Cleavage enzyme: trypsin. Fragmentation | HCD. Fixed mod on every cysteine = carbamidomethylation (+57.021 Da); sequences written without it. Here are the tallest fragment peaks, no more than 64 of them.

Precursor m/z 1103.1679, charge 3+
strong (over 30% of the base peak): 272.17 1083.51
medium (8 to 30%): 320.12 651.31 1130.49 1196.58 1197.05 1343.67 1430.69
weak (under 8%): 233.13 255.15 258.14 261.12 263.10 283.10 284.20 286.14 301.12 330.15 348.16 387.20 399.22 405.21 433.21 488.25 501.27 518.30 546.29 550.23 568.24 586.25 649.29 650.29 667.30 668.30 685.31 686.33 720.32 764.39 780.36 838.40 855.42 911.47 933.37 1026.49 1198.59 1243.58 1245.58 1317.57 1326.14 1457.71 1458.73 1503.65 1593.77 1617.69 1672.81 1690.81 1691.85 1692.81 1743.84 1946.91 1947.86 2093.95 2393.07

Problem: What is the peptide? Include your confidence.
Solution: EGNPSTVGLSCNSAENPYSFIGDFLYTDPR
Match confidence: 0.99

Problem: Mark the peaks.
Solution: internal-PY-CO at 233.13, y2-NH3 at 255.15, internal-TVG at 258.14, internal-PY at 261.12, internal-DF at 263.10, y2 at 272.17, b3-H2O at 283.10, internal-PST at 286.14, b3 at 301.12, internal-GDF at 320.12, internal-PYS-H2O at 330.15, internal-PYS at 348.16, y3 at 387.20, internal-SFIG at 405.21, internal-FIGD at 433.21, y4 at 488.25, b6-H2O at 568.24, b6 at 586.25, y5 at 651.31, b7-H2O at 667.30, b7-NH3 at 668.30, b7 at 685.31, y6 at 764.39, b9-NH3 at 838.40, b9 at 855.42, y7 at 911.47, y8 at 1026.49, y9 at 1083.51, y10 at 1196.58, y11 at 1343.67, y12 at 1430.69, b15 at 1503.65, y13 at 1593.77, b16 at 1617.69, y14-H2O at 1672.81, y14 at 1690.81